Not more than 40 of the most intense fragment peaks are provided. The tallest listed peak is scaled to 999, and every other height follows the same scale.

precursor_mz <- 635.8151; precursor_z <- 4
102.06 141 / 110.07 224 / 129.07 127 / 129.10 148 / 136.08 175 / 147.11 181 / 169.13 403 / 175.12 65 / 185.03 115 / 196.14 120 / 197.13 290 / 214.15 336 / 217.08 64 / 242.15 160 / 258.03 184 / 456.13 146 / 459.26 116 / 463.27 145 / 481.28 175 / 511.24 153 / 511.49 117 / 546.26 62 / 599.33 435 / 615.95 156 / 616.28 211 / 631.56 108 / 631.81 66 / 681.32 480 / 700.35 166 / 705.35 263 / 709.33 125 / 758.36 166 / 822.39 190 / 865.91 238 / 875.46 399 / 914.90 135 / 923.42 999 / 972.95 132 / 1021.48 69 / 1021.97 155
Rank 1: QIVGTPVN(deam)SEDSDTRQTSHLQAR [90%]
Calculated mass: 2539.2263 Da
Mass error: +2.0 ppm
Protein: Deoxynucleotidyltransferase terminal-interacting protein 2 (DNTTIP2, Q5QJE6)
Precursor neutral mass: 2539.231 Da
Marked peaks: 175.12 is y1; 599.33 is y10++; 700.35 is y12++; 822.39 is y14++; 865.91 is y15++; 923.42 is y16++; 615.95 is y16+++; 972.95 is y17++; 1021.48 is y18++; 681.32 is y18+++; 242.15 is b2; 914.90 is y16-NH3++; 481.28 is b5-H2O; 214.15 is a2; 631.56 is prec-NH3++++; 169.13 is int PV-CO; 197.13 is int PV; 217.08 is int SE; 102.06 is imm. E; 110.07 is imm. H; 616.28 is y16+++ isotope; 631.81 is prec-NH3++++ isotope; 1021.97 is y18++ isotope

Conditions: The sample under study is from Homo sapiens. Experimental condition: method: Q Exactive, LC-MS/MS. Proteolysis: trypsin. Fragmentation by HCD.